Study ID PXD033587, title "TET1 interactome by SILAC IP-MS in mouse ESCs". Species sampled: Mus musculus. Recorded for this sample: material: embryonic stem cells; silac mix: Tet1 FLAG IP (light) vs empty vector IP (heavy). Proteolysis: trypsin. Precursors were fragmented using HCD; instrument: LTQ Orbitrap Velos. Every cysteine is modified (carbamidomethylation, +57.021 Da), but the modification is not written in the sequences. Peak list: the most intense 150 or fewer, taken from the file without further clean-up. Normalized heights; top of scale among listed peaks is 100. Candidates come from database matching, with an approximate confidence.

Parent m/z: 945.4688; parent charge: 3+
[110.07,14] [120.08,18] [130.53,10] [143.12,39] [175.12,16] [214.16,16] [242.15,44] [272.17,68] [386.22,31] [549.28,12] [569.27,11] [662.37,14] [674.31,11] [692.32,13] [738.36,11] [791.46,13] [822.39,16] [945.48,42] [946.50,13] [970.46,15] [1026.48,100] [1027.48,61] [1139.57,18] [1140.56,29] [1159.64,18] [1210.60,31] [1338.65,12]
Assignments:
175.12  y1
272.17  y2
386.22  y3
549.28  y4
662.37  y5
822.39  y6
1026.48  y8
1139.57  y9
1210.60  y10
1338.65  y11
738.36  b7
692.32  b14²⁺
569.27  b11-NH3²⁺
214.16  internal LQ-CO
242.15  internal LQ
110.07  immonium H
120.08  immonium F
1027.48  y8 isotope
Peptide matches:
* AHISSQNSELSSAALQALGFCLYNPR: 0.90
Modifications: only the fixed ones; Elemental formula: C122H192N36O40S; Calculated mass: 2833.3817 Da; Mass error: +1.0 ppm; Matched intensity: 73%; Cleavages seen: 12 of 25; Protein match: Telomere-associated protein RIF1 (Rif1, Q6PR54); Taxon: Mus musculus; Residues the ladder does not order: A1-N7, S8-A14, G19-F20